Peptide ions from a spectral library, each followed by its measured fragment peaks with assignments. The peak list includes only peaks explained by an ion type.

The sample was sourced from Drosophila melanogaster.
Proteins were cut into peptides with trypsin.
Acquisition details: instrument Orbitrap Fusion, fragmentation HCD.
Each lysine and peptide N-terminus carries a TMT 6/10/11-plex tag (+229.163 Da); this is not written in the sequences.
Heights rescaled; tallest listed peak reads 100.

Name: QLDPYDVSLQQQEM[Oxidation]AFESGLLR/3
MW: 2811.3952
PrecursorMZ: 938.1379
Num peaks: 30
120.081 13 imm. F
136.076 17 imm. Y
173.128 7 int. SL-CO
175.119 22 y1
201.123 6 int. SL
230.170 76 tag ion
240.098 13 int. QE-H2O
257.124 7 int. QQ
258.108 6 int. QE
288.203 7 y2
358.228 14 b1
376.150 19 int. DPY
458.308 7 y4
471.312 12 b2
545.340 19 y5
586.339 100 b3
674.383 14 y6
683.391 9 b4
821.453 13 y7
846.456 15 b5
892.488 17 y8
961.482 59 b6
975.527 12 y9-CH4SO
976.527 14 y9-CH4SO isotope
1060.550 15 b7
1104.568 14 y10-CH4SO
1129.570 16 b8-H2O
1147.582 13 b8
1232.621 9 y11-CH4SO
1360.681 8 y12-CH4SO
Probability correct: 0.99

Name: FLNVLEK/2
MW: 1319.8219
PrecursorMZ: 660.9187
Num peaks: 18
120.081 18 imm. F
230.170 100 tag ion
349.243 17 a1
376.275 35 y1
377.238 34 b1
462.327 6 a2
490.323 18 b2
505.318 16 y2
604.366 29 b3
618.402 21 y3
652.406 4 precursor-NH3++
675.439 10 a4
703.434 20 b4
717.471 10 y4
816.518 13 b5
831.514 15 y5
944.598 13 y6
945.558 9 b6
Probability correct: 0.99

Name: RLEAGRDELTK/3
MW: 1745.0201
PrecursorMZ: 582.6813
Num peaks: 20
230.170 62 tag ion
376.276 24 y1
386.271 8 b1
456.782 7 b6++
477.323 20 y2
505.783 15 b7-NH3++
514.296 16 b7++
559.822 16 y8++
570.305 9 b8-NH3++
576.677 12 precursor-H2O+++
577.006 100 precursor-NH3+++
578.818 7 b8++
590.407 17 y3
611.372 6 b3-NH3
628.398 8 b3
680.885 14 y10++
701.440 5 y4-H2O
719.451 15 y4
834.478 9 y5
1010.549 4 b7-NH3
Probability correct: 0.99

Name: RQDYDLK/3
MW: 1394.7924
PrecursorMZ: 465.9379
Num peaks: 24
136.076 32 imm. Y
193.640 9 b1++
230.171 31 tag ion
249.156 4 b2-NH3++
251.103 3 int. DY-CO
257.669 7 b2++
279.098 3 int. DY
306.670 3 b3-NH3++
315.183 100 b3++
376.277 53 y1
386.273 10 b1
396.715 3 b4++
454.229 55 b5++
489.362 53 y2
497.305 11 b2-NH3
510.771 2 b6++
586.379 3 y3-H2O
604.390 21 y3
612.333 46 b3-NH3
629.359 8 b3
767.454 15 y4
775.398 3 b4-NH3
890.425 12 b5-NH3
907.451 11 b5
Probability correct: 0.99

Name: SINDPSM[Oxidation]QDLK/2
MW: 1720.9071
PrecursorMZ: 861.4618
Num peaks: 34
230.170 34 tag ion
289.207 6 a1
317.202 21 b1
376.276 19 y1
402.291 9 a2
412.276 2 b2-H2O
430.286 13 b2
489.360 39 y2
516.335 6 a3
544.330 12 b3
604.387 8 y3
631.362 9 a4
641.347 3 b4-H2O
642.330 3 b4-NH3
659.357 100 b4
715.418 2 y4-NH3
732.446 6 y4
756.410 1 b5
815.447 4 a6
815.484 5 y5-CH4SO
829.463 55 precursor-CH4SO++
843.442 6 b6
852.456 2 precursor-H2O++
902.516 4 y6-CH4SO
926.479 2 b7-CH4SO
999.568 55 y7-CH4SO
1054.538 2 b8-CH4SO
1063.567 7 y7
1114.596 4 y8-CH4SO
1169.564 12 b9-CH4SO
1228.638 4 y9-CH4SO
1233.563 2 b9
1282.650 2 b10-CH4SO
1341.724 2 y10-CH4SO
Probability correct: 0.99